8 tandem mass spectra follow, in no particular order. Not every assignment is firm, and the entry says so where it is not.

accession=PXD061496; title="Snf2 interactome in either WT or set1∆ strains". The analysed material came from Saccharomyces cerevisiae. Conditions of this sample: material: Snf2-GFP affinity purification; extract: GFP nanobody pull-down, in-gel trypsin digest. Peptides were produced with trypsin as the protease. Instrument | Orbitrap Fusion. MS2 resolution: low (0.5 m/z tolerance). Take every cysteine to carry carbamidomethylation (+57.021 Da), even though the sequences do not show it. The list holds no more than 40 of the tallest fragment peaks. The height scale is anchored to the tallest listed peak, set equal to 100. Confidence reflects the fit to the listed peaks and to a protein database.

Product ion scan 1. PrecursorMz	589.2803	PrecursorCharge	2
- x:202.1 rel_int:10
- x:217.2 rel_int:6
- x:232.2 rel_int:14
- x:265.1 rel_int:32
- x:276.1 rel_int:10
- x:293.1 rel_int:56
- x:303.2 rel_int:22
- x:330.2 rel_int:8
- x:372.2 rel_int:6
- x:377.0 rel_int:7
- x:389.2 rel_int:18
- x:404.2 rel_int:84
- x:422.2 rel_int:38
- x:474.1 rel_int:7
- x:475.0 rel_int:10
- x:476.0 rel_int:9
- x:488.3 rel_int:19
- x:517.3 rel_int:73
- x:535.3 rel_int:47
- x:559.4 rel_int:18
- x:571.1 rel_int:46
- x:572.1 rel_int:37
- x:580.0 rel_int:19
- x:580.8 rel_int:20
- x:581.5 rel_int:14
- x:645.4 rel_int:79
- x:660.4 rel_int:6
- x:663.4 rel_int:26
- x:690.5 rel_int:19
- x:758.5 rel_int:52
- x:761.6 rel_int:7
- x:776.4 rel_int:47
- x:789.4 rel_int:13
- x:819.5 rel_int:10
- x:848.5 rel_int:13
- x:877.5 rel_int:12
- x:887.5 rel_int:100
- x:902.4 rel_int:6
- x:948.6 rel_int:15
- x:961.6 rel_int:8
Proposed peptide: NDEEMAVLTR - probable
Labelled peaks:
b(4) or y(4): 488.3
y(6): 690.5
y(3): 389.2
y(5): 559.4
y(8): 948.6
b(7): 789.4
y(7): 819.5
y(2): 276.1
a(2): 202.1
y(8)²⁺: 475.0
b(8): 902.4
y(3)-NH3: 372.2

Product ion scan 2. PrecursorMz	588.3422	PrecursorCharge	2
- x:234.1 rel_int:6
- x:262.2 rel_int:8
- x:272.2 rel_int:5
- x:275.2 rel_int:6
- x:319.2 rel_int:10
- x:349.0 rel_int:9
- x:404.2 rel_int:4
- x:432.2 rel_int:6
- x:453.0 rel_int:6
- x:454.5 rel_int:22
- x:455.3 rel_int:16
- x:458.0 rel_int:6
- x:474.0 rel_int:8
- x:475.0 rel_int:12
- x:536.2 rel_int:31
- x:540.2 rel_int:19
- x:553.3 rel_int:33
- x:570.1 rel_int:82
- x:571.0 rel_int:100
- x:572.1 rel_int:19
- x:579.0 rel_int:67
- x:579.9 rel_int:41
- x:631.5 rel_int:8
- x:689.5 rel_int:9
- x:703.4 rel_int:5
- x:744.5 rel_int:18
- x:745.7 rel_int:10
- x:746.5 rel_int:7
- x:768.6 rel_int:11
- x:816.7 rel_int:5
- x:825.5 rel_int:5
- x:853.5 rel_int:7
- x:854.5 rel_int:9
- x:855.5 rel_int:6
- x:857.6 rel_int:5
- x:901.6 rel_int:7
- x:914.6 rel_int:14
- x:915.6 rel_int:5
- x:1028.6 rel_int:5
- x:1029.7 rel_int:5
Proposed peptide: NFGILIQDKK - confident
Labelled peaks:
p-H2O²⁺: 579.0
y(6): 744.5
y(8): 914.6
b(7)-H2O: 768.6
b(3): 319.2
y(6)+i: 745.7
y(5): 631.5
b(2): 262.2
b(8): 901.6
y(2): 275.2
y(8)²⁺: 458.0
a(2): 234.1
b(4): 432.2
y(7): 857.6
y(8)+i: 915.6
b(9): 1029.7

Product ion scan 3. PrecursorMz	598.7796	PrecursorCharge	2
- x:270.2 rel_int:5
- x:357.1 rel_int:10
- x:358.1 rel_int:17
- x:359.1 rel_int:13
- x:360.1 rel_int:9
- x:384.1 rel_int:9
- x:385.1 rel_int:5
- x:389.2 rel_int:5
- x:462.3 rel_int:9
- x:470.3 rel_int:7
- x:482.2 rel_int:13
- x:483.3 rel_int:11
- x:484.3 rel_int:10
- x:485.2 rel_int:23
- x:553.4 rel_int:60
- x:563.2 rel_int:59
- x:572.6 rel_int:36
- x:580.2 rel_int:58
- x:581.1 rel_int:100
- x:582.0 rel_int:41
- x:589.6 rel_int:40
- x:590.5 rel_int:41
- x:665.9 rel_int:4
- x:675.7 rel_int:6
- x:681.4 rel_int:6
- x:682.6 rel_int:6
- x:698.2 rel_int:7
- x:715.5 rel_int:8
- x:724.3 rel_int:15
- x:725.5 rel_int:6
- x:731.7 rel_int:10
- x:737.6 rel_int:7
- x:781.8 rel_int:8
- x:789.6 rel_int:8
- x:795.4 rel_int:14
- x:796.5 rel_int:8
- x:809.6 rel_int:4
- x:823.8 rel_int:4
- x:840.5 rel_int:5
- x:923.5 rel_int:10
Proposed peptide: WSQALECFR - confident
Labelled peaks:
p-H2O²⁺: 589.6
y(5): 724.3
y(6): 795.4
y(3): 482.2
y(7): 923.5
b(3)-H2O: 384.1
y(7)²⁺: 462.3
y(6)+i: 796.5
b(6): 715.5
b(6)-NH3: 698.2

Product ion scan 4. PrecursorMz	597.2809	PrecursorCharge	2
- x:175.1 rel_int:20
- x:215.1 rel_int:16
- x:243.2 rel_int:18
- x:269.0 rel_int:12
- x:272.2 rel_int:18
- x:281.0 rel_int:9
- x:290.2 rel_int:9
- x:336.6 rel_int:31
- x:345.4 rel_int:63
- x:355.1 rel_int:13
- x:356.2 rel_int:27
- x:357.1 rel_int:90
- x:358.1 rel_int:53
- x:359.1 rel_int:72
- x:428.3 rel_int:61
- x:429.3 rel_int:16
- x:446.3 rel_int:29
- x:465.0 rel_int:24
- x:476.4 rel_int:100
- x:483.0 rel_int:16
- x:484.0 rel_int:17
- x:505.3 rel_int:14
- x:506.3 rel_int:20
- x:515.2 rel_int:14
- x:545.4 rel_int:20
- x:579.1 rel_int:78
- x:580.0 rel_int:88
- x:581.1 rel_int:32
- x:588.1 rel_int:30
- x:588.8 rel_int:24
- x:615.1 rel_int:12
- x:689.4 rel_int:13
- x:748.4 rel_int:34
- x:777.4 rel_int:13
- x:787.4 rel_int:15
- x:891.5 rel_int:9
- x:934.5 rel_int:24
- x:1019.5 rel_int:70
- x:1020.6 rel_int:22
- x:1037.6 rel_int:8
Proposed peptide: LEFDQDRDR - confident
Labelled peaks:
y(7)²⁺: 476.4
b(8): 1019.5
y(5)²⁺: 345.4
y(3)-H2O: 428.3
b(6): 748.4
p-H2O²⁺: 588.1
y(3): 446.3
y(7)-NH3: 934.5
b(8)+i: 1020.6
y(1): 175.1
b(2): 243.2
y(2)-H2O or y(4)-H2O²⁺: 272.2
a(2): 215.1
y(6)-NH3: 787.4
b(4): 505.3
y(5): 689.4
y(2): 290.2

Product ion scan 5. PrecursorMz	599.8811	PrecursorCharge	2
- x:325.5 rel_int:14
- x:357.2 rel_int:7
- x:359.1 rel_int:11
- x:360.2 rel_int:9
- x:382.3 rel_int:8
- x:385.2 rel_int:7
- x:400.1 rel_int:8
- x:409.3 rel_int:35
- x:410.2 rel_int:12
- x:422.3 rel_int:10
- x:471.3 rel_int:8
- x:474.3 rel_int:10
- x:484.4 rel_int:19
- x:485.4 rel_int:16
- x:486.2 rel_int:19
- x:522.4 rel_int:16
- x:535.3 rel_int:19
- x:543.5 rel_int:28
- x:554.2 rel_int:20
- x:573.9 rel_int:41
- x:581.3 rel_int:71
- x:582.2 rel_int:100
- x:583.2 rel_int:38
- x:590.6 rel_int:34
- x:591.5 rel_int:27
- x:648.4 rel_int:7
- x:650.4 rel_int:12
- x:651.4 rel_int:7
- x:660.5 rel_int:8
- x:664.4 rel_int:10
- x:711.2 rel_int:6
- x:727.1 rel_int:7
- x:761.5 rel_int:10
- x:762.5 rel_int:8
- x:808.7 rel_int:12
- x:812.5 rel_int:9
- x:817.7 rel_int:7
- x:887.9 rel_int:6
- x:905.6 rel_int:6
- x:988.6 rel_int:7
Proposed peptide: LPQVLLIQFK - probable
Labelled peaks:
p-H2O²⁺: 590.6
y(9)²⁺: 543.5
y(4): 535.3
b(6): 664.4
y(6): 761.5
y(3): 422.3
y(8): 988.6
y(5): 648.4
b(8): 905.6

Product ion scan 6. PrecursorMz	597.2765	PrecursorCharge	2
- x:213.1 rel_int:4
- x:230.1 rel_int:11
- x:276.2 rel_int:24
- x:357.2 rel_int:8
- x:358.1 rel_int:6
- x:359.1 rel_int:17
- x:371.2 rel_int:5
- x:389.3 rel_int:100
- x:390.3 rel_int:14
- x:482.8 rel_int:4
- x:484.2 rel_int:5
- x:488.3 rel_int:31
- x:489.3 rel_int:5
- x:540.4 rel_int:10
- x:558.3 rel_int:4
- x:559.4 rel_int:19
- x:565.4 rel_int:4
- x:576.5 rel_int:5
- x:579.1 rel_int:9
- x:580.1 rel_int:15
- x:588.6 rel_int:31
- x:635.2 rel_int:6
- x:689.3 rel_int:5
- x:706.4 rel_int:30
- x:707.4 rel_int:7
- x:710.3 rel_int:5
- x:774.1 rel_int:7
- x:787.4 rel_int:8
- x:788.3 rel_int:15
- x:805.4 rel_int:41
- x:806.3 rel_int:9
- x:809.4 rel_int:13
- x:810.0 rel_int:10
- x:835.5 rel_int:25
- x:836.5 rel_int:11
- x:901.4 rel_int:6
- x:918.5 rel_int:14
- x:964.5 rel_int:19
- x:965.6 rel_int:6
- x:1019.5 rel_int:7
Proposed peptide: NDEEM[Oxidation]AVLTR - confident
Labelled peaks:
y(3): 389.3
b(7): 805.4
y(4): 488.3
p-H2O²⁺: 588.6
y(6): 706.4
y(7): 835.5
y(2): 276.2
y(8): 964.5
y(5): 559.4
b(3): 359.1
b(7)-NH3: 788.3
b(8): 918.5
y(3)+i: 390.3
b(2): 230.1
y(7)+i: 836.5
y(9)²⁺: 540.4
b(7)+i: 806.3
b(7)-H2O: 787.4
y(6)+i: 707.4
b(9): 1019.5
y(8)+i: 965.6
b(5): 635.2
b(8)-NH3: 901.4
y(3)-H2O: 371.2
b(6)-NH3: 689.3
y(4)+i: 489.3
b(2)-NH3: 213.1
y(8)²⁺: 482.8

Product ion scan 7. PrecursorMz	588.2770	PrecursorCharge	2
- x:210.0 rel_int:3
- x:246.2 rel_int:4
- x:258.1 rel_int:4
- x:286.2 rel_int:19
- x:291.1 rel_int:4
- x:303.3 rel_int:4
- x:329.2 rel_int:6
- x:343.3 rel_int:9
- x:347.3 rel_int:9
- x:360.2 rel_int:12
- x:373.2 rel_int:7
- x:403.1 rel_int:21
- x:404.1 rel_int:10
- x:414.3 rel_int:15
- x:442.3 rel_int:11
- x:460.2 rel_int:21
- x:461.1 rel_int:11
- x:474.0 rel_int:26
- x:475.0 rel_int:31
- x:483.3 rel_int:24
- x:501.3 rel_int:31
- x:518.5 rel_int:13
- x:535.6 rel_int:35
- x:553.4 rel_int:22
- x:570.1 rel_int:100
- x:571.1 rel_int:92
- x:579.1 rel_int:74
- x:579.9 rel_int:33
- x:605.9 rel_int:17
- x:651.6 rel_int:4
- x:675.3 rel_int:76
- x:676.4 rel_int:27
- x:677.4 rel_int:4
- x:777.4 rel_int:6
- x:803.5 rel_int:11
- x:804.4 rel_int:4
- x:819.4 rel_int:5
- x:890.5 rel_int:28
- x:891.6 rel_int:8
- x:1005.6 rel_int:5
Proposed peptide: unidentified

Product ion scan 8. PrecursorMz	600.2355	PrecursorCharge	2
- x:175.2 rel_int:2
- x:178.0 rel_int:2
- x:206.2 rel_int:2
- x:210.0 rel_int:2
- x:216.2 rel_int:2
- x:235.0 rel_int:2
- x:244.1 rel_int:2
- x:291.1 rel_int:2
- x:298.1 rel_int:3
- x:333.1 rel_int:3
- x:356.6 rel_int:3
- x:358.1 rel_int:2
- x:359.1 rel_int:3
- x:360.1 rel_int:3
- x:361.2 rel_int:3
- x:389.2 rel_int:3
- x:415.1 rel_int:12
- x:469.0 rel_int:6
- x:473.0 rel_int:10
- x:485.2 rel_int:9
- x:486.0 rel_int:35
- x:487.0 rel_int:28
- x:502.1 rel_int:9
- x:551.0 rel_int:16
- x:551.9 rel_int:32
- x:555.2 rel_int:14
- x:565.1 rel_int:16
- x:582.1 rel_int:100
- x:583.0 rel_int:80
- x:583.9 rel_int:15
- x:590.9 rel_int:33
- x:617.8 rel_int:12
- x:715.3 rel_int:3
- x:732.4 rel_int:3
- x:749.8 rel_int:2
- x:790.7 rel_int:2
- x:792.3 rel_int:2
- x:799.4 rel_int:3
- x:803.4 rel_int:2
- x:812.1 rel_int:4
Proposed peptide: no reliable match